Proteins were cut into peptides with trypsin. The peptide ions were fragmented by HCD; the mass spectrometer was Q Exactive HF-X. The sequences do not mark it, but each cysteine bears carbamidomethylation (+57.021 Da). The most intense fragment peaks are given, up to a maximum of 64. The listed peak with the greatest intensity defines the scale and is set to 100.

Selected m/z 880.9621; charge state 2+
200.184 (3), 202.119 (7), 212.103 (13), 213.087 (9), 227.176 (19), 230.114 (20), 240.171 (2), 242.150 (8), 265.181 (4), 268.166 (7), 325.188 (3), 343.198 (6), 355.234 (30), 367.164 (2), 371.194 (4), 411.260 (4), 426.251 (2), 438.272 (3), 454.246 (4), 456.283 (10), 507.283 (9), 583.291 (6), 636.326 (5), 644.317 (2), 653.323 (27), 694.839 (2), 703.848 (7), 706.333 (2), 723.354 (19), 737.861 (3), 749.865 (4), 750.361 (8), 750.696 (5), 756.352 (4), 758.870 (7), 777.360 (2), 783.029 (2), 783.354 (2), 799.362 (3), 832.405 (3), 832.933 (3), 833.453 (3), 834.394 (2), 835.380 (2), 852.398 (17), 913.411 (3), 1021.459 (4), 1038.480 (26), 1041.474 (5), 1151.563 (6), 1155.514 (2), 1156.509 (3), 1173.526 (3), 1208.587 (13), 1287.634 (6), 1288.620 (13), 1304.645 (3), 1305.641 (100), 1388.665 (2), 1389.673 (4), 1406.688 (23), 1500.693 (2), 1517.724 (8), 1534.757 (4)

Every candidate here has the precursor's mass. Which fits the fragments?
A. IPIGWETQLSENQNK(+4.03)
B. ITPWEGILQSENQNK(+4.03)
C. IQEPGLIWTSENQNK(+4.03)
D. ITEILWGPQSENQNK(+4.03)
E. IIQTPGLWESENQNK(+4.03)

E.

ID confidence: very high
Peak assignments: 202.119 int QT-CO, 212.103 int QT-H2O, 227.176 b2, 230.114 int QT, 242.150 int IQ, 265.181 y2, 268.166 int PGL, 325.188 int IQT-H2O, 343.198 int IQT, 355.234 b3, 438.272 b4-H2O, 454.246 int PGLW, 456.283 b4, 507.283 y4, 583.291 int PGLWE, 636.326 y5, 644.317 y11-H2O^2+, 653.323 y11^2+, 694.839 y12-H2O^2+, 703.848 y12^2+, 706.333 y6-NH3, 723.354 y6, 758.870 y13-H2O^2+, 834.394 y7-H2O, 835.380 y7-NH3, 852.398 y7, 1021.459 y8-NH3, 1038.480 y8, 1151.563 y9, 1208.587 y10, 1287.634 y11-H2O, 1288.620 y11-NH3, 1305.641 y11, 1388.665 y12-H2O, 1389.673 y12-NH3, 1406.688 y12, 1517.724 y13-NH3, 1534.757 y13